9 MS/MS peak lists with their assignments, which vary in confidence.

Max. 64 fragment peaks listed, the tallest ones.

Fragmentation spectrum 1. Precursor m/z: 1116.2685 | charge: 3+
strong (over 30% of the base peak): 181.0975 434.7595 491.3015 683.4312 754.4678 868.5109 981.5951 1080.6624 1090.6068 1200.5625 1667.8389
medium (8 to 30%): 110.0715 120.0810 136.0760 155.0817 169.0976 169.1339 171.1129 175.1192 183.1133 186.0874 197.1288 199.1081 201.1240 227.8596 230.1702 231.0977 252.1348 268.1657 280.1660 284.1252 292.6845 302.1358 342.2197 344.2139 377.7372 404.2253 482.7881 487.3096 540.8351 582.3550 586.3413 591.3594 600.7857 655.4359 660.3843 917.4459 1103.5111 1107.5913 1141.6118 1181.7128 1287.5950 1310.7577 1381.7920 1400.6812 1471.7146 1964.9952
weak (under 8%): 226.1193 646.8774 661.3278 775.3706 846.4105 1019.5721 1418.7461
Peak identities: 155.0817 (internal-PG), 169.0976 (internal-AP), 169.1339 (internal-PV-CO), 171.1129 (internal-VA), 175.1192 (y1), 181.0975 (internal-PT-H2O), 183.1133 (internal-VT-H2O), 186.0874 (internal-AN), 197.1288 (internal-PV), 199.1081 (internal-PT), 201.1240 (internal-VT), 230.1702 (tag ion), 231.0977 (internal-TE), 268.1657 (internal-PVA), 284.1252 (internal-PGE), 302.1358 (internal-TEA), 404.2253 (y4), 487.3096 (b3), 600.7857 (y12^2), 655.4359 (a5), 661.3278 (y6), 683.4312 (b5), 754.4678 (b6), 775.3706 (y7), 846.4105 (y8), 868.5109 (b7), 917.4459 (y9), 981.5951 (b8), 1080.6624 (b9), 1103.5111 (y11), 1181.7128 (b10), 1200.5625 (y12), 1287.5950 (y13), 1310.7577 (b11), 1381.7920 (b12), 1400.6812 (y14), 1471.7146 (y15), 1667.8389 (y17), 1964.9952 (y20)
Call: (+229.16)-LGSPVANLVTEAPTVPVALSPGEAANQEASAR via the M+1 peak, probability 99%
Theoretical neutral mass: 3344.7779 Da

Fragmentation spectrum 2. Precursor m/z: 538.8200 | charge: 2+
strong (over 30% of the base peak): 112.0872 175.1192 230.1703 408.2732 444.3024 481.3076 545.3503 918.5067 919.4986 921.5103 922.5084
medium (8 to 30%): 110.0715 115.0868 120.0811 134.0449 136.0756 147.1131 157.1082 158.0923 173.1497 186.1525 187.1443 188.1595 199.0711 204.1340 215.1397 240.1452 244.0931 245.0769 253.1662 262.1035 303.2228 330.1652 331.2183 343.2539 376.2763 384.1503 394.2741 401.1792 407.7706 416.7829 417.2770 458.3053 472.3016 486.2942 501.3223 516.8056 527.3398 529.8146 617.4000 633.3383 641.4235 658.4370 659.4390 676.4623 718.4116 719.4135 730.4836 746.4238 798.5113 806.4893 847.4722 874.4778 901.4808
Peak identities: 112.0872 (imm. R-NH3), 134.0449 (y1), 230.1703 (tag ion), 244.0931 (y2-H2O), 245.0769 (y2-NH3), 262.1035 (y2), 303.2228 (a1), 331.2183 (b1), 401.1792 (y3-NH3), 407.7706 (b5^2), 408.2732 (b5^2+i), 444.3024 (b2), 527.3398 (b3-H2O), 545.3503 (b3), 658.4370 (b4), 659.4390 (b4+i)
Call: (+229.16)-TLTLRQD via the M+1 peak, probability 99%
Theoretical neutral mass: 1074.6236 Da

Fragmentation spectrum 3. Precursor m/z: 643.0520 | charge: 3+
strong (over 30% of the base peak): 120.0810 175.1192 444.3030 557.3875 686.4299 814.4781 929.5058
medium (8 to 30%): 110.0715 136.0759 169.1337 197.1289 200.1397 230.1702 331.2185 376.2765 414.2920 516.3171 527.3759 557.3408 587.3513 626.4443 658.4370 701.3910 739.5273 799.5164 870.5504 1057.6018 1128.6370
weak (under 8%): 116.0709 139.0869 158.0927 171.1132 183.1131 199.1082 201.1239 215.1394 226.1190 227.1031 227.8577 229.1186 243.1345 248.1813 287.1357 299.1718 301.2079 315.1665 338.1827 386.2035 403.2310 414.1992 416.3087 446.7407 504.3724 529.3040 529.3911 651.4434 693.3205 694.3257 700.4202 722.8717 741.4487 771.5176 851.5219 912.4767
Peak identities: 158.0927 (y1-NH3), 175.1192 (y1), 197.1289 (b2-H2O), 215.1394 (b2), 230.1702 (tag ion), 287.1357 (y2-NH3), 299.1718 (internal-LNA), 386.2035 (y3-NH3), 403.2310 (y3), 414.1992 (internal-DLNA), 516.3171 (y4), 557.3408 (b8^2), 587.3513 (y5), 700.4202 (internal-K(+229.16)DLN), 701.3910 (y6), 814.4781 (y7), 912.4767 (y8-NH3), 929.5058 (y8)
Call: TIIEIAK(+229.16)DLNALVER, probability 99%
Theoretical neutral mass: 1926.1353 Da

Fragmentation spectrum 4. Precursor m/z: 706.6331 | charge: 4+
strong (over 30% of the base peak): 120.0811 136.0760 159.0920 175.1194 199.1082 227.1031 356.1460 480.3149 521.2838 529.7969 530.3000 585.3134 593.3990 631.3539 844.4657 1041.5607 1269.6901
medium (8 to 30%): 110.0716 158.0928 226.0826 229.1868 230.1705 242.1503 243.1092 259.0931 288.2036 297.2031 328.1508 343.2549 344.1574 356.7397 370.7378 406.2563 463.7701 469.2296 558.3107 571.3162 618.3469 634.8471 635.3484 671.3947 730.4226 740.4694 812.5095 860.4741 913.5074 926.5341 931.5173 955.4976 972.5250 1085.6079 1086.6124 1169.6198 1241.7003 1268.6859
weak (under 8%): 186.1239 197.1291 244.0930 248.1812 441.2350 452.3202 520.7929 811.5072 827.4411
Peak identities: 110.0716 (imm. H), 120.0811 (imm. F), 158.0928 (y1-NH3), 175.1194 (y1), 197.1291 (internal-VP), 199.1082 (internal-PE-CO), 227.1031 (internal-PE), 230.1705 (tag ion), 242.1503 (internal-LQ), 243.1092 (internal-QN), 244.0930 (internal-DQ), 259.0931 (internal-EE), 288.2036 (y2), 297.2031 (b3^2), 343.2549 (b1), 344.1574 (internal-TNQ), 356.1460 (internal-PEE), 370.7378 (b4^2), 406.2563 (b5^2), 452.3202 (a2), 463.7701 (b6^2), 469.2296 (internal-PEEI), 480.3149 (b2), 521.2838 (b7^2), 585.3134 (b8^2), 593.3990 (b3), 631.3539 (y5), 634.8471 (b9^2), 635.3484 (b9^2+i), 730.4226 (y6), 740.4694 (b4), 811.5072 (b5), 812.5095 (b5+i), 827.4411 (y7-NH3), 844.4657 (y7), 926.5341 (b6), 955.4976 (y8-NH3), 972.5250 (y8), 1041.5607 (b7), 1085.6079 (y9), 1086.6124 (y9+i), 1169.6198 (b8), 1268.6859 (b9), 1269.6901 (b9+i)
Call: (+229.16)-LHLFADDQVPEEILQNVTNQIR via the M+2 peak, probability 99%
Theoretical neutral mass: 2820.4973 Da

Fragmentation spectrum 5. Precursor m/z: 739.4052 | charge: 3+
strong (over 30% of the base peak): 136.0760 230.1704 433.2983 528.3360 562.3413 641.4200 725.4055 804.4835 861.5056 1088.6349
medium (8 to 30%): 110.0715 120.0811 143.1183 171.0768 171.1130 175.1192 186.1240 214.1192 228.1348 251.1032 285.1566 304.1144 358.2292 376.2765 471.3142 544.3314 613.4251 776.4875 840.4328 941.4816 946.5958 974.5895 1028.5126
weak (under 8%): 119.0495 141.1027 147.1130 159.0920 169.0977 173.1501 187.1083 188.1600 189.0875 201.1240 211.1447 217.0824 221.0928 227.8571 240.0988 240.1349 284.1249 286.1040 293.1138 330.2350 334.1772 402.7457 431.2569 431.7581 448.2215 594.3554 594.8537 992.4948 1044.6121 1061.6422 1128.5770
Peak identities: 136.0760 (imm. Y), 143.1183 (internal-LG-CO), 169.0977 (internal-VS-H2O), 171.0768 (internal-ST-H2O), 171.1130 (internal-LG), 186.1240 (internal-NV-CO), 187.1083 (internal-VS), 189.0875 (internal-ST), 214.1192 (internal-NV), 217.0824 (internal-TD), 221.0928 (internal-YG), 228.1348 (internal-LN), 230.1704 (tag ion), 285.1566 (internal-GLN), 286.1040 (internal-STD-H2O), 293.1138 (internal-YE), 304.1144 (internal-STD), 330.2350 (a1), 334.1772 (internal-GLY), 358.2292 (b1), 376.2765 (y1), 433.2983 (y2), 448.2215 (internal-YGLN), 471.3142 (b2), 528.3360 (b3), 544.3314 (y3-H2O), 562.3413 (y3), 613.4251 (a4), 641.4200 (b4), 725.4055 (y4), 776.4875 (a5), 804.4835 (b5), 840.4328 (y5), 861.5056 (b6), 941.4816 (y6), 946.5958 (a7), 974.5895 (b7), 1028.5126 (y7), 1088.6349 (b8)
Call: (+229.16)-QLGLYGLNVSTDYEGK(+229.16) via the M+1 peak, probability 99%
Theoretical neutral mass: 2214.1938 Da

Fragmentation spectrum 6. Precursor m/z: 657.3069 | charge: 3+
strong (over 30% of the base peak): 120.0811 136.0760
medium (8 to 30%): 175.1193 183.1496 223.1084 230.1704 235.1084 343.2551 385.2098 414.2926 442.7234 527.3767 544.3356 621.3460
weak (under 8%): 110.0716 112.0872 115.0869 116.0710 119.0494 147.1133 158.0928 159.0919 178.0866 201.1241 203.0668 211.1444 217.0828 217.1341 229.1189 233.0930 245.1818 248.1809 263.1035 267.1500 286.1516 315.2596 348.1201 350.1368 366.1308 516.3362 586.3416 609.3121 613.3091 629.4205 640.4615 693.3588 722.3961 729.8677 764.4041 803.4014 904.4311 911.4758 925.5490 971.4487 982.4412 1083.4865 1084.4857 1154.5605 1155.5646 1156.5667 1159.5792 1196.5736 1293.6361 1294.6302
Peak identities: 112.0872 (imm. R-NH3), 120.0811 (imm. F), 136.0760 (imm. Y), 158.0928 (y1-NH3), 175.1193 (y1), 183.1496 (internal-PI-CO), 203.0668 (internal-SD), 211.1444 (internal-PI), 217.0828 (internal-TD), 223.1084 (a2), 233.0930 (b2-H2O), 235.1084 (internal-DF-CO), 263.1035 (internal-DF), 286.1516 (y2-NH3), 348.1201 (b3-H2O), 350.1368 (internal-SDF), 366.1308 (b3), 385.2098 (y5^2), 442.7234 (y6^2), 613.3091 (y4), 971.4487 (b8), 982.4412 (y7-NH3), 1083.4865 (y8-NH3), 1084.4857 (y8-NH3+i), 1196.5736 (y9-NH3), 1293.6361 (y10-NH3), 1294.6302 (y10-NH3+i)
Call: YSDFFPITDDRYFQR, probability 90%
Theoretical neutral mass: 1968.9006 Da

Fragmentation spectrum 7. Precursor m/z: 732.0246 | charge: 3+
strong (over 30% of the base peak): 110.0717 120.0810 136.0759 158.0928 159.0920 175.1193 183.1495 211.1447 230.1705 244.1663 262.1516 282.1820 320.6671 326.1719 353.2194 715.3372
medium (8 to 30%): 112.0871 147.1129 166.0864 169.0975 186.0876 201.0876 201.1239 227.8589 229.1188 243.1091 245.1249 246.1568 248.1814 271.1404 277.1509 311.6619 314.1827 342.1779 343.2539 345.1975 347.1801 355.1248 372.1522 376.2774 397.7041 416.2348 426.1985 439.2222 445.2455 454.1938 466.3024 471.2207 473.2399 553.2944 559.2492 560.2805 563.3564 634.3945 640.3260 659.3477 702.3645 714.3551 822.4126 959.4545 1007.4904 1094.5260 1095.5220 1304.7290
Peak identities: 112.0871 (imm. R-NH3), 158.0928 (y1-NH3), 175.1193 (y1), 230.1705 (tag ion), 445.2455 (y7^2), 959.4545 (b7)
Call: (+229.16)-VDAADEEMVDLVEMEIR via the M+1 peak, probability 30% / (+229.16)-YSSQSSLASEASSSFDRR, probability 20% / another sequence or form, probability 50%
More than one peptide fits the precursor and some of the fragments.

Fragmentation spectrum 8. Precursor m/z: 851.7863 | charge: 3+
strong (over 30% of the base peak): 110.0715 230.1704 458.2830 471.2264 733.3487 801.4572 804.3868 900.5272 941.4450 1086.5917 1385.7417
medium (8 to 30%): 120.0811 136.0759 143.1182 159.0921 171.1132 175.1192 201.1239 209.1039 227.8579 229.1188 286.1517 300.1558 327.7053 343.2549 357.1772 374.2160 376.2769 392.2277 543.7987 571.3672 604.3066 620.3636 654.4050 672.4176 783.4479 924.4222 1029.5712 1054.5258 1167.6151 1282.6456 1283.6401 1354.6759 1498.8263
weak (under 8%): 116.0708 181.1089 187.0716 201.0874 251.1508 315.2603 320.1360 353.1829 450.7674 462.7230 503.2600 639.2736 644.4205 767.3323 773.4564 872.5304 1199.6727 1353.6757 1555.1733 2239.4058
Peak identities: 110.0715 (imm. H), 143.1182 (internal-GL-CO), 171.1132 (internal-GL), 175.1192 (y1), 181.1089 (internal-HA-CO), 187.0716 (internal-EG), 201.0874 (internal-AE), 201.1239 (internal-DL-CO), 209.1039 (internal-HA), 229.1188 (internal-DL), 230.1704 (tag ion), 251.1508 (internal-IH), 286.1517 (y2-NH3), 300.1558 (internal-EGL), 315.2603 (a1), 343.2549 (b1), 357.1772 (internal-GLAD), 374.2160 (y3), 458.2830 (b2), 471.2264 (y8^2), 503.2600 (y4), 571.3672 (b3), 604.3066 (y5), 644.4205 (a4), 654.4050 (b4-H2O), 672.4176 (b4), 733.3487 (y6), 783.4479 (b5-H2O), 801.4572 (b5), 804.3868 (y7), 872.5304 (a6), 900.5272 (b6), 924.4222 (y8-NH3), 941.4450 (y8), 1029.5712 (b7), 1054.5258 (y9), 1086.5917 (b8), 1167.6151 (y10), 1199.6727 (b9), 1282.6456 (y11), 1283.6401 (y11+i), 1353.6757 (y12), 1354.6759 (y12+i), 1385.7417 (b11), 1498.8263 (b12)
Call: (+229.16)-LDLTEVEGLADLIHAETEAQR via the M+1 peak, probability 99%
Theoretical neutral mass: 2551.3333 Da

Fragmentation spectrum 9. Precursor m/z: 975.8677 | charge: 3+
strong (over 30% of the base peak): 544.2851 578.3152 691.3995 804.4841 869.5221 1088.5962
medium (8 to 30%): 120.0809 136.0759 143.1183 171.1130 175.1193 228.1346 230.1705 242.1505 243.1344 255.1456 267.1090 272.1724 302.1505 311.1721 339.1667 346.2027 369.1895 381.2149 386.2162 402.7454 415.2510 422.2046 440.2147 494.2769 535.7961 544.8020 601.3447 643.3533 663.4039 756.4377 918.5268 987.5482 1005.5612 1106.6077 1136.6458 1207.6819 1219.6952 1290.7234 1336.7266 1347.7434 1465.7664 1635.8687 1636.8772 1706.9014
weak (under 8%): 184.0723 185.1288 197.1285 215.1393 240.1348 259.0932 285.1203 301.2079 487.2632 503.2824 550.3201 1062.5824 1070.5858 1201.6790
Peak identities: 136.0759 (imm. Y), 143.1183 (internal-GL-CO), 171.1130 (internal-GL), 175.1193 (y1), 185.1288 (internal-IA), 197.1285 (internal-TI-H2O), 215.1393 (internal-TI), 228.1346 (internal-LN), 230.1705 (tag ion), 242.1505 (internal-IAG), 243.1344 (internal-LE), 255.1456 (y2-NH3), 259.0932 (internal-EE), 272.1724 (y2), 301.2079 (b1), 339.1667 (internal-AD(-18.01)AV), 369.1895 (y3-NH3), 381.2149 (internal-D(-18.01)AVL), 386.2162 (y3), 415.2510 (b2), 487.2632 (y4), 544.2851 (y5), 550.3201 (a3), 578.3152 (b3), 643.3533 (y6), 663.4039 (a4), 691.3995 (b4), 756.4377 (y7), 804.4841 (b5), 869.5221 (y8), 918.5268 (b6), 987.5482 (b7-H2O), 1005.5612 (b7), 1088.5962 (b8-H2O), 1106.6077 (b8), 1136.6458 (y11), 1201.6790 (b9-H2O), 1207.6819 (y12), 1219.6952 (b9), 1290.7234 (b10), 1336.7266 (y13), 1347.7434 (b11), 1465.7664 (y14), 1635.8687 (y16), 1636.8772 (y16+i), 1706.9014 (y17)
Call: (+229.16)-ANYLLNSTIAGLEEAD(-18.01)AVLLVGTNPR, probability 85% / another sequence or form, probability 15%
Theoretical neutral mass: 2924.5810 Da

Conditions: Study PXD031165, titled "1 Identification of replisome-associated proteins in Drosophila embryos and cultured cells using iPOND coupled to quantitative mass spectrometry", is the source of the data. The analysed material came from Drosophila melanogaster. Sample details: extract: iPOND streptavidin pull-down of EdU-labelled nascent chromatin; multiplexed conditions: EdU pulse and thymidine chase replicates. Proteins were proteolysed with trypsin. Spectra were acquired by HCD fragmentation.